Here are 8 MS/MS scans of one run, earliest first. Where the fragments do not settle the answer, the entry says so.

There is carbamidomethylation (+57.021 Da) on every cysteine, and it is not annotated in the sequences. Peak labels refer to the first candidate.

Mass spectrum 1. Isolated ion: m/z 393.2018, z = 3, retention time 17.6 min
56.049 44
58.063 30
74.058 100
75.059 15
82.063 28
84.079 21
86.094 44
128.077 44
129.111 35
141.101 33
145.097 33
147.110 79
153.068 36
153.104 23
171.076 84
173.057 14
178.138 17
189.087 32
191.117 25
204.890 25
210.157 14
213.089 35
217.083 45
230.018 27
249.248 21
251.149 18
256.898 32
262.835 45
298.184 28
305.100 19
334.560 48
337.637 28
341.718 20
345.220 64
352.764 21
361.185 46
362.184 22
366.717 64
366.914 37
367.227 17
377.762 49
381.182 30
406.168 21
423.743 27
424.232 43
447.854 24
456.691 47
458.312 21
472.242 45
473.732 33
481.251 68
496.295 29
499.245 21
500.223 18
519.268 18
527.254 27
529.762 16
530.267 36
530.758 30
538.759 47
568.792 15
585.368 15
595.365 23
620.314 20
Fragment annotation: 345.220: y3 +GLR, 458.312: y4 +I, 595.365: y5 +H, 298.184: y5²⁺, 366.717: y6²⁺ +H, 423.743: y8²⁺ +GG, 481.251: y9²⁺ +D, 538.759: y10²⁺ +D, 217.083: b2 +TD, 472.242: y9-H2O²⁺, 529.762: y10-H2O²⁺, 189.087: a2, 86.094: imm. L/I
Interpretation: TDDGGHHIGLR, probability 90%
Molecular formula: C48H76N18O17; Share of listed intensity explained: 25%; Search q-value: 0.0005; From protein: nicotinate phosphoribosyltransferase (pncB, I3R5T8); Residues: 327-337; Observed mass: 1176.584 Da; Order not fixed by the main ion series: G9-R11

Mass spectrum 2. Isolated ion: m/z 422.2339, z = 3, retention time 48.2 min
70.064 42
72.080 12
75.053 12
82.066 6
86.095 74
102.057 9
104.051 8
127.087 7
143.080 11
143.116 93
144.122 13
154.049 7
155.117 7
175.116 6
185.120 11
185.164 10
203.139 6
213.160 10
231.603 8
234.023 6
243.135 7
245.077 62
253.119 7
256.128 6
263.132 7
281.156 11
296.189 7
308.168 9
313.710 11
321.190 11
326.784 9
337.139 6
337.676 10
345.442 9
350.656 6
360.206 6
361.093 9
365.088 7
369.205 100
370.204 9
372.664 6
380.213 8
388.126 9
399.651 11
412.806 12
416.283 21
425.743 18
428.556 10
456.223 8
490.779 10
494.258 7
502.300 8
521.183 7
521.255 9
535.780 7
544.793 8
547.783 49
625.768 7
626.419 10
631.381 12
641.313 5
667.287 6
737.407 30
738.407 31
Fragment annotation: 175.116: y1 +R, 737.407: y7, 369.205: y7²⁺, 425.743: y8²⁺ +L, 547.783: y10²⁺ +DE, 360.206: y7-H2O²⁺, 143.116: a2, 243.135: internal EL, 245.077: internal DE, 256.128: internal PGT, 308.168: internal HLG, 70.064: imm. P, 86.095: imm. L/I
Interpretation: GIDELPGTHLGR, probability 70% or another sequence or form, probability 30%
Observed mass: 1263.680 Da

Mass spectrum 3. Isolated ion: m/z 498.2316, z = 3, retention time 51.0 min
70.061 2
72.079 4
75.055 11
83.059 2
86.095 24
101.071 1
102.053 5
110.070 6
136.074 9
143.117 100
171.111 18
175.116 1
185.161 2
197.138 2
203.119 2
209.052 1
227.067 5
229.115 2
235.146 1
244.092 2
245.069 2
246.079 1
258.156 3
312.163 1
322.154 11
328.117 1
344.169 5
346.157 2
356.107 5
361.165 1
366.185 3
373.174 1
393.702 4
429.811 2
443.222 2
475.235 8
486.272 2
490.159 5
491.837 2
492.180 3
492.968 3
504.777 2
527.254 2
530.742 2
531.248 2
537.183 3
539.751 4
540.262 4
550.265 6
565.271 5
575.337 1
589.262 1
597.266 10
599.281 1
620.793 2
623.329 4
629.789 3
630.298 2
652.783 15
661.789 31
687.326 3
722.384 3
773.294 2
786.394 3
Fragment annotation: 175.116: y1 +R, 322.154: y2 +M(+15.99), 550.265: y4 +LD, 687.326: y5 +H, 344.169: y5²⁺, 786.394: y6 +V, 393.702: y6²⁺, 475.235: y7²⁺ +Y, 539.751: y8²⁺ +E, 597.266: y9²⁺ +D, 661.789: y10²⁺ +E, 171.111: b2 +GI, 258.156: y2-CH4SO, 623.329: y5-CH4SO, 530.742: y8-H2O²⁺, 531.248: y8-NH3²⁺, 565.271: y9-CH4SO²⁺, 629.789: y10-CH4SO²⁺, 652.783: y10-H2O²⁺, 143.117: a2, 537.183: internal EDEY, 72.079: imm. V, 86.095: imm. L/I, 110.070: imm. H, 136.074: imm. Y
Interpretation: GIEDEYVHLDM(+15.99)R, probability 99%
Molecular formula: C63H97N17O23S; Share of listed intensity explained: 75%; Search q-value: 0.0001; From protein: succinate dehydrogenase (sdhA, I3R8D5); Residues: 297-308; Observed mass: 1491.673 Da; Order not fixed by the main ion series: G1-I2, L9-D10

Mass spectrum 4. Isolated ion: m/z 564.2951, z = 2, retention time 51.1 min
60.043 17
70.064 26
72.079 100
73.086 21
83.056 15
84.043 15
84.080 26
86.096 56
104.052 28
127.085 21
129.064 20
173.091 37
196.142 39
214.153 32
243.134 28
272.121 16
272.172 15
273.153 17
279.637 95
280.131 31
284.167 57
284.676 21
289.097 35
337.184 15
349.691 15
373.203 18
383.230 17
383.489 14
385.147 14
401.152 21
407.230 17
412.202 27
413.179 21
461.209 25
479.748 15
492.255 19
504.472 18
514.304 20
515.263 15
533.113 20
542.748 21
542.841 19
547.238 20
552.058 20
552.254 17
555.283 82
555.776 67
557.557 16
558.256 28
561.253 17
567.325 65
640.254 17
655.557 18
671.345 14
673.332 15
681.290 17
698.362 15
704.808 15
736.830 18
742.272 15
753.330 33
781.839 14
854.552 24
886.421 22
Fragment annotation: 272.172: y2 +PR, 567.325: y5 +PPT, 284.167: y5²⁺, 698.362: y6 +M, 349.691: y6²⁺, 886.421: y8 +GM, 561.253: b5, 412.202: b4-H2O, 413.179: b4-NH3, 214.153: a2, 555.283: parent-H2O²⁺, 555.776: parent-NH3²⁺, 70.064: imm. P, 84.043: imm. Q-NH3, 86.096: imm. L/I, 104.052: imm. M
Interpretation: QLGMMPPTPR, probability 90%
Molecular formula: C48H82N14O13S2; Share of listed intensity explained: 33%; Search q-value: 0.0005; From protein: Ester cyclase (HFX_2752, I3R869); Residues: 139-148; Observed mass: 1126.576 Da; Order not fixed by the main ion series: Q1-L2, G3-M4, P6-T8, P9-R10

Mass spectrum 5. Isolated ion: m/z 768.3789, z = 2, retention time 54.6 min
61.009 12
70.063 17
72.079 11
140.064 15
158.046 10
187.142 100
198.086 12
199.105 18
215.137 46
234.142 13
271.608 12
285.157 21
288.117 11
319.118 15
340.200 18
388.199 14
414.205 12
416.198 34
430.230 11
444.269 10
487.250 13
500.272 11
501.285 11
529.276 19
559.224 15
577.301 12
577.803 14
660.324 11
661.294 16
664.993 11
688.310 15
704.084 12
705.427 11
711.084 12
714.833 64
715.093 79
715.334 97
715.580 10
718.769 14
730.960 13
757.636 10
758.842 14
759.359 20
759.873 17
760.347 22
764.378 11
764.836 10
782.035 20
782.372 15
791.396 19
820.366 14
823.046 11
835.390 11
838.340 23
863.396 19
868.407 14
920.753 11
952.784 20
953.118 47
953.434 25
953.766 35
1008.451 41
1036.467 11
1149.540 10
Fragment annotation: 791.396: y7, 1036.467: y9 +NM, 1149.540: y10 +I, 661.294: y12²⁺ +GD, 215.137: b2 +TL, 500.272: b5 +GDI, 187.142: a2, 759.359: parent-H2O²⁺, 759.873: parent-NH3²⁺, 72.079: imm. V
Interpretation: TLGDINMETETGVR, probability 90%
Molecular formula: C62H106N18O25S; Share of listed intensity explained: 20%; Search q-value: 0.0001; From protein: Potassium channel protein (pchB, I3R1Q8); Residues: 137-150; Observed mass: 1534.743 Da; Order not fixed by the main ion series: T1-L2, G3-D4, N6-M7, E8-R14

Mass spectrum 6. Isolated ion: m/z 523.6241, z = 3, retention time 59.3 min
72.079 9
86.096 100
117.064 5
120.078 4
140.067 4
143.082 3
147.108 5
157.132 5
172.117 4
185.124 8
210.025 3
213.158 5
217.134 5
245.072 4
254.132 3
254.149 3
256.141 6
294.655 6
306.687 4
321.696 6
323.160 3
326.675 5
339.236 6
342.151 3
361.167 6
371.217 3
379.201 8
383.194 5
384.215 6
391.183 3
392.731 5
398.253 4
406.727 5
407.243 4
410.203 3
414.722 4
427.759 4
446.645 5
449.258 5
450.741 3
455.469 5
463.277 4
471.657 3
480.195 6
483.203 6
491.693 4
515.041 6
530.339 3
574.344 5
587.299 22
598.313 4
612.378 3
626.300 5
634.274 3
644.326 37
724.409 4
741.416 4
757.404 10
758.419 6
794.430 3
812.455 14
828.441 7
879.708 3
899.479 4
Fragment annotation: 391.183: y3 +EDK, 587.299: y5 +PV, 644.326: y6 +G, 757.404: y7 +L, 379.201: y7²⁺, 828.441: y8 +A, 414.722: y8²⁺, 899.479: y9 +A, 741.416: b7, 371.217: b7²⁺, 812.455: b8 +A, 406.727: b8²⁺, 463.277: b9²⁺ +L, 794.430: b8-H2O, 143.082: internal AA, 213.158: internal VL, 254.149: internal GPV, 383.194: internal GPVE, 72.079: imm. V, 86.096: imm. L/I
Interpretation: EKEAVLAALGPVEDK, probability 90%
Molecular formula: C69H117N17O24; Share of listed intensity explained: 55%; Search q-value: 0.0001; From protein: Methyltransferase domain-containing protein (C439_06805, M0J3F6); Residues: 35-49; Observed mass: 1567.850 Da; Order not fixed by the main ion series: E1-L6, P11-V12, E13-K15

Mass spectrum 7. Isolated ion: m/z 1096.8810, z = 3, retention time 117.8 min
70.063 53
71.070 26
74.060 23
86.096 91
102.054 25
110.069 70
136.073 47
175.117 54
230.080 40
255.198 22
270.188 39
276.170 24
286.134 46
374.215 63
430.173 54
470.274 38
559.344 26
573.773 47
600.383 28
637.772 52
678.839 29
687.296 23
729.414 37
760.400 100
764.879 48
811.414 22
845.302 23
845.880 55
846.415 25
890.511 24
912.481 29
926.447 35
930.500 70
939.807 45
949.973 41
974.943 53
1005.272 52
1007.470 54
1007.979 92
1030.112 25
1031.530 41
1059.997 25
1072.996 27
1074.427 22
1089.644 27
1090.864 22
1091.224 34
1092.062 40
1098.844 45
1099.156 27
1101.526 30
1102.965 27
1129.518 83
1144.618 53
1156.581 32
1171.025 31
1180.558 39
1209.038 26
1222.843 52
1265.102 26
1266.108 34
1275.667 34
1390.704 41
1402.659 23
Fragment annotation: 175.117: y1 +R, 374.215: y3 +QA, 600.383: y5 +IL, 729.414: y6 +E, 1031.530: y9 +TSN, 1144.618: y10 +I, 1275.667: y11 +M, 1390.704: y12 +D, 974.943: y16²⁺, 1265.102: y22²⁺, 270.188: b2 +IR, 760.400: b6, 930.500: b8 +GL, 1156.581: b10 +PE, 949.973: b16²⁺, 1007.470: b17²⁺ +D, 1072.996: b18²⁺ +M, 1129.518: b19²⁺ +I, 470.274: y4-NH3, 1171.025: y20-H2O²⁺, 912.481: b8-H2O, 1090.864: parent-H2O³⁺, 1091.224: parent-NH3³⁺, 286.134: internal LDG, 70.063: imm. P, 74.060: imm. T, 86.096: imm. L/I, 102.054: imm. E, 110.069: imm. H, 136.073: imm. Y, 1007.979: b17²⁺+i
Interpretation: IRDFLDGLPEALEEYHDMITSNEILQAR, probability 90%
Molecular formula: C144H226N38O48S; Share of listed intensity explained: 57%; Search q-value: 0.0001; From protein: NADH dehydrogenase, subunit CD (Ubiquinone) (nuoCD, I3R386); Residues: 357-384; Observed mass: 3287.621 Da; Order not fixed by the main ion series: I1-R2, D3-D6, G7-L8, P9-E10, A11-L12, E13-H16, T20-N22, Q26-A27

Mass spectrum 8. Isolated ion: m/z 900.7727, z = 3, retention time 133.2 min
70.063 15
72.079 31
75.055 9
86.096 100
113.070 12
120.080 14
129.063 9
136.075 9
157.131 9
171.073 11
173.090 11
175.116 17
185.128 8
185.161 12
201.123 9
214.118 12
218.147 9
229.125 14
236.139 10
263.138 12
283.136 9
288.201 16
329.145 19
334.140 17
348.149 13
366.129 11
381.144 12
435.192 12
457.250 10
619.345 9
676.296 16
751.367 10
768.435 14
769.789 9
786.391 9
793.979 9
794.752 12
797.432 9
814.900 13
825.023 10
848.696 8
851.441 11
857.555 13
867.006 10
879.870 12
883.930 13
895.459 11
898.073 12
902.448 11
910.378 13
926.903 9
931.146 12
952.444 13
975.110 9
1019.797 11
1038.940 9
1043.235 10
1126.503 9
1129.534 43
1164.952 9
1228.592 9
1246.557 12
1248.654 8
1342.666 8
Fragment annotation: 175.116: y1 +R, 288.201: y2 +L, 851.441: y7, 1129.534: y9 +YD, 1228.592: y10 +V, 334.140: b3 +GEF, 676.296: b7, 1246.557: b14, 214.118: internal AAA, 366.129: internal YDS, 72.079: imm. V, 86.096: imm. L/I, 120.080: imm. F, 136.075: imm. Y
Interpretation: GEFEAAAGAAGGWALLVYDSFSNQLR, probability 90%
Molecular formula: C122H178N32O38; Share of listed intensity explained: 37%; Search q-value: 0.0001; Observed mass: 2699.296 Da; Order not fixed by the main ion series: G1-F3, E4-A7, G8-A14, Y18-D19, S20-Q24

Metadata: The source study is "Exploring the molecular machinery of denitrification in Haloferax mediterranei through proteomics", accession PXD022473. Origin (species): Haloferax mediterranei ATCC 33500. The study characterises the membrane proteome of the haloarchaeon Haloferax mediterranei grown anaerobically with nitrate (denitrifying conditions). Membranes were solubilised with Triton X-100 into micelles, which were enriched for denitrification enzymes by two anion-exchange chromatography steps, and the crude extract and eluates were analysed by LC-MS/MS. Conditions of this sample: strain: R-4 (ATCC 33500); material: membrane fraction (detergent micelles); genotype: wild type; treatment: anaerobic with 50 mM nitrate (denitrifying); time: 6 days anaerobic incubation; medium: 20% salt water with 0.5% yeast extract; extract: Triton X-100 solubilised membrane proteins; method: reversed-phase peptide LC, positive ESI QTOF, Auto MS/MS. Digestion protease: trypsin. The data were collected using CID fragmentation.